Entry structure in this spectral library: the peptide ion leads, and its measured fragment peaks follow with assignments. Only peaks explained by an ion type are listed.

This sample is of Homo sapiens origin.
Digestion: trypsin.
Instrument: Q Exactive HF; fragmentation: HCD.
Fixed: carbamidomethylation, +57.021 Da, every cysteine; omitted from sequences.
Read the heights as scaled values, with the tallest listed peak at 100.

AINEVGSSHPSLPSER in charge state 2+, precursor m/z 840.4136
157.1332	15	a(2)+
175.1186	17	y(1)+
185.1283	12	b(2)+
299.1717	16	b(3)+
343.1620	7	internal NEV
428.2129	24	b(4)+
453.2326	25	y(8)-NH3++
488.2460	43	y(4)+
527.2913	6	b(5)+
601.3293	6	y(5)+
626.8193	11	y(12)++
691.3341	8	y(13)++
740.3550	6	b(8)-H2O+
748.3610	16	y(14)++
758.3781	6	b(8)+
785.4131	100	y(7)+
831.4163	14	parent-H2O++
877.4073	16	b(9)-H2O+
895.4170	18	b(9)+
922.4755	20	y(8)+
1009.4967	16	y(9)+
1096.5414	11	y(10)+
1153.5564	57	y(11)+
1164.5974	5	a(12)+
1174.5927	5	b(12)-H2O+
1192.5895	10	b(12)+
1252.6344	18	y(12)+
1495.7260	5	y(14)+
Probability: 90%

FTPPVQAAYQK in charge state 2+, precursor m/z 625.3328
101.0711	6	immonium Q
120.0807	11	immonium F
129.1021	14	y(1)-H2O+
130.0861	6	y(1)-NH3+
136.0755	7	immonium Y
147.1125	13	y(1)+
167.1172	1	internal PP-CO
169.1335	4	internal PV-CO
195.1119	2	internal PP
197.1287	3	internal PV
221.1279	23	a(2)+
228.1340	1	internal VQ
231.1118	2	b(2)-H2O+
249.1227	8	b(2)+
257.1604	3	y(2)-H2O+
258.1437	4	y(2)-NH3+
275.1704	3	y(2)+
292.1271	2	internal YQ
294.1794	4	internal PPV
325.1873	2	internal PVQ
396.2224	1	internal PVQA
422.2380	5	internal PPVQ
438.2330	4	y(3)+
444.2332	1	y(8)-NH3++
452.7473	14	y(8)++
467.2608	2	internal PVQAA
492.7592	4	y(9)-NH3++
501.2732	100	y(9)++
509.2724	3	y(4)+
564.3123	11	internal PPVQAA
580.3062	5	y(5)+
630.3234	2	internal PVQAAY
691.3376	3	y(6)-NH3+
708.3646	6	y(6)+
807.4344	5	y(7)+
887.4684	1	y(8)-NH3+
904.4861	22	y(8)+
1001.5406	27	y(9)+
Probability: 99%

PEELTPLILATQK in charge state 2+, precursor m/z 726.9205
129.1021	41	y(1)-H2O+
147.1123	22	y(1)+
199.1068	75	a(2)+
227.1013	75	b(2)+
257.1585	18	y(2)-H2O+
356.1440	91	b(3)+
447.2563	24	y(4)+
469.2278	47	b(4)+
560.3376	24	y(5)+
570.2742	23	b(5)+
883.5574	100	y(8)+
984.6016	48	y(9)+
1097.6838	26	y(10)+
Probability: 99%